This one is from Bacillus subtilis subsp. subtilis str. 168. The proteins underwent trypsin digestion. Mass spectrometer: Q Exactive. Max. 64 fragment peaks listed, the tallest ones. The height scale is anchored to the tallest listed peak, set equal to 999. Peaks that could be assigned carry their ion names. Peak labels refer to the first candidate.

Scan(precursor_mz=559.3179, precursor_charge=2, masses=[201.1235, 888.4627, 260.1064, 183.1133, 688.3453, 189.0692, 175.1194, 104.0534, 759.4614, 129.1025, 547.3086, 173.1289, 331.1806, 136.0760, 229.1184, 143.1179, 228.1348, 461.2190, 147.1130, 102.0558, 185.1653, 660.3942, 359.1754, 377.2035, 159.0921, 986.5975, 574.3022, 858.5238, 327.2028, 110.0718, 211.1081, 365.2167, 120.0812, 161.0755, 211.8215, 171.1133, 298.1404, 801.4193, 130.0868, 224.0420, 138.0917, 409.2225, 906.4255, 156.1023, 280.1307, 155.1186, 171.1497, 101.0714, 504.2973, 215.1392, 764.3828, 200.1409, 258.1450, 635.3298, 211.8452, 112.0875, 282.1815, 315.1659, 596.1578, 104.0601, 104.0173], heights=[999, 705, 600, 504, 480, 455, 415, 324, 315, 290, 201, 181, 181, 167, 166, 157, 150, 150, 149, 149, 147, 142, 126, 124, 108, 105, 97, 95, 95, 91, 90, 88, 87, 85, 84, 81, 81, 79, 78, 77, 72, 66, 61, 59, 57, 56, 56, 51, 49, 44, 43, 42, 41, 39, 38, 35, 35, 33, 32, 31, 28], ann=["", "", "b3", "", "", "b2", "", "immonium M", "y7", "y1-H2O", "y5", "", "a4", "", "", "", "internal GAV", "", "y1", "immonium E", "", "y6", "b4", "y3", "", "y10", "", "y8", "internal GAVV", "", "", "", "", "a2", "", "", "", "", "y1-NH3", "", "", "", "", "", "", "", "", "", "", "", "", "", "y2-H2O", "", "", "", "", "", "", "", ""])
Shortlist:
1. MGAVVIGLTEK 99%
Mods: none | Explained intensity: 38% | Cleavages seen: 8 of 10 | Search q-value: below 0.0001 | Protein match: Gluconate operon transcriptional repressor (gntR, P10585) | Location: 76-86 | Neutral mass: 1116.621 Da | Order not fixed by the main ion series: G7-L8, T9-E10